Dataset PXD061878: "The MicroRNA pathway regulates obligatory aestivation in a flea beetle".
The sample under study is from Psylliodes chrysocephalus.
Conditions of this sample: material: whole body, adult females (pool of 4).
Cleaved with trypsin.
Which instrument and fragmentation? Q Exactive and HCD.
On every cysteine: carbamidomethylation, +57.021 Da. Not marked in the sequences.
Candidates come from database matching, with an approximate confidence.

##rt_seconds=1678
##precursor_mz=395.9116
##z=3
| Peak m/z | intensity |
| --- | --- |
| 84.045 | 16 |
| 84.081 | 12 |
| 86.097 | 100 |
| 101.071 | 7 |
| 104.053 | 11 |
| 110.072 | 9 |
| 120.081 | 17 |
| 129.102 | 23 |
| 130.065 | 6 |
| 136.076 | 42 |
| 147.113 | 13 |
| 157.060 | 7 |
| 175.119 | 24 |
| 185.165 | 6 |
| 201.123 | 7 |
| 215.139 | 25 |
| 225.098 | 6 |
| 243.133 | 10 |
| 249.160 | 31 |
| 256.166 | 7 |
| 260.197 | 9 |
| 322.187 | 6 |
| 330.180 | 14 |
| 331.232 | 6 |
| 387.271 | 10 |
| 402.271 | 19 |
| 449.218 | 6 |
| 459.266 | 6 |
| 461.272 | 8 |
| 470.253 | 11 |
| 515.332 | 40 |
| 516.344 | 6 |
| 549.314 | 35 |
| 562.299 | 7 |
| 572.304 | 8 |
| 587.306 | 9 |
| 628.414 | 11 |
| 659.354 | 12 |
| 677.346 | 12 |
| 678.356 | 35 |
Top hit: KVDTQVLAAIK
Conf.: secure, 99%
Chemical formula: C53H96N14O16
Theoretical neutral mass: 1184.7129 Da
Precursor mass error: +0.1 ppm
Protein: 60S ribosomal protein L6 (PSYICH_LOCUS9809, A0A9P0D5C6)
Protein's organism: Psylliodes chrysocephalus
Labelled peaks: imm(L/I) (86.10) | y1-H2O (129.10) | y4 (402.27) | imm(Q-NH3) (84.05) | y1 (147.11) | imm(K-NH3) (84.08) | y2 (260.20) | b5 (572.30) | imm(Q) (101.07) | int LAA (256.17) | y3 (331.23)